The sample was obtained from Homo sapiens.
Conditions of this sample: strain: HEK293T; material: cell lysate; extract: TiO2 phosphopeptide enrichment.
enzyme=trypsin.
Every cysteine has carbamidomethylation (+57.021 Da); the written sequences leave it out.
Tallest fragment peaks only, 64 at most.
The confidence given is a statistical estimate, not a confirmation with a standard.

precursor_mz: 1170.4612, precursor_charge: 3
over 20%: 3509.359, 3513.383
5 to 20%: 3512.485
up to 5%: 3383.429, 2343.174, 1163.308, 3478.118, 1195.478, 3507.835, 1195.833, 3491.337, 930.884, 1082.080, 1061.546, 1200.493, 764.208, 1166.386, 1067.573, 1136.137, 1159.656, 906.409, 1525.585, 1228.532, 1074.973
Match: AAEAHVDAHY[Phospho]Y[Phospho]EQNEQPTGTCAACITGDNR
Match confidence: 0.15
Other candidates: AAEAHVDAHYYEQNEQPT[Phospho]GT[Phospho]CAACITGDNR 0.15; AAEAHVDAHY[Phospho]YEQNEQPTGT[Phospho]CAACITGDNR 0.05; AAEAHVDAHYY[Phospho]EQNEQPTGT[Phospho]CAACITGDNR 0.05
Localization is not certain.
Precursor neutral mass: 3508.362 Da
Peak labels (top candidate): y8 = 906.409, parent = 3509.359